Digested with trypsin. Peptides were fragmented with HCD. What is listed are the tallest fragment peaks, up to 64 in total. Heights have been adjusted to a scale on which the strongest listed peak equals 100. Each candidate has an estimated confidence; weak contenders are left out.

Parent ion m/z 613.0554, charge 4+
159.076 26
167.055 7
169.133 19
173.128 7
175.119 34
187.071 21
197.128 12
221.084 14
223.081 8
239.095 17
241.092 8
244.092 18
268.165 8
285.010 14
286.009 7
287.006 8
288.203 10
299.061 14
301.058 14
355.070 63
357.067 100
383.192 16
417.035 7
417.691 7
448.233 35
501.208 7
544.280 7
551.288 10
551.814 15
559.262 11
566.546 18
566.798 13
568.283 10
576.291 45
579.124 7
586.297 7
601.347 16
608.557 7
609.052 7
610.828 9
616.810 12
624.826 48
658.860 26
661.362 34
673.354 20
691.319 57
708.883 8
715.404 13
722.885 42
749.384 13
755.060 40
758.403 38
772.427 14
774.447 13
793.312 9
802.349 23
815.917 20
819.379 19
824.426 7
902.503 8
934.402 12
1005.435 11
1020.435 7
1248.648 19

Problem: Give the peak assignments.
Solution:
175.119 → y1 +R
288.203 → y2 +I
448.233 → y3 +C(cam)
576.291 → y4 +Q
691.319 → y5 +D
819.379 → y6 +Q
934.402 → y7 +D
1005.435 → y8 +A
501.208 → b4
568.283 → b9²⁺
1248.648 → b10 +L
624.826 → b10²⁺
673.354 → b11²⁺ +P
722.885 → b12²⁺ +V
758.403 → b13²⁺ +A
815.917 → b14²⁺ +D
544.280 → b14³⁺
559.262 → y4-NH3
802.349 → y6-NH3
608.557 → prec-H2O⁴⁺
268.165 → int(PVA)
383.192 → int(PVAD)

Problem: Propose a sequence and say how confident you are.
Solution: FTDHLKYVMLPVADQDQC(cam)IR (99%)

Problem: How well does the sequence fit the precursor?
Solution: By calculation the m/z is 613.0555, which means an error of -0.2 ppm.